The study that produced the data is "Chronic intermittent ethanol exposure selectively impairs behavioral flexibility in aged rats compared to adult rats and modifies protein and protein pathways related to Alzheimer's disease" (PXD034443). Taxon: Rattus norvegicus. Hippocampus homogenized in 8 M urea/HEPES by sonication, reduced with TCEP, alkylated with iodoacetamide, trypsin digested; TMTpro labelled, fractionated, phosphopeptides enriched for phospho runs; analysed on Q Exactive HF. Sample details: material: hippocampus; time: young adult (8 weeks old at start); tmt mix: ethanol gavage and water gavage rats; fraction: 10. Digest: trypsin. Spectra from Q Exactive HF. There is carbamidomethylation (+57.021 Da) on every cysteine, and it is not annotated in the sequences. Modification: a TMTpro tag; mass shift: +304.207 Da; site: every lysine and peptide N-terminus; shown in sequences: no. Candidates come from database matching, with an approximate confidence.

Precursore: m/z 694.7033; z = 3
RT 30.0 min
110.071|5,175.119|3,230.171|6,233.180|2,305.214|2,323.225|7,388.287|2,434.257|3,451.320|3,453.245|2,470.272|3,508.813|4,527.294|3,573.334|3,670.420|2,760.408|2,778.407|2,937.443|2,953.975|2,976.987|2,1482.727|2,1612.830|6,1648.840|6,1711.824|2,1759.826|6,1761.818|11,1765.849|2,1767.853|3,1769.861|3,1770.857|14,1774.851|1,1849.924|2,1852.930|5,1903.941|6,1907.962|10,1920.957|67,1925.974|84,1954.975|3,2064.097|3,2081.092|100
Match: EEGTSEEGKGPPTR (prob. 90%)
Modifications: only the fixed ones | Formula: C75[13C]14H146N20[15N]4O32 | Error: -0.3 ppm | Bond coverage: 7 of 13 | Peptide ends: one end was not made by the enzyme
Fragment annotation: {"y13": 1648.840, "b10": 1612.830, "y7(2+)": 508.813, "y4": 470.272, "y1": 175.119, "y5": 527.294, "b1": 434.257, "y8(2+)": 573.334, "cleaved tag": 305.214, "y12(2+)": 760.408, "b9(2+)": 778.407, "b6": 937.443, "y4-NH3": 453.245}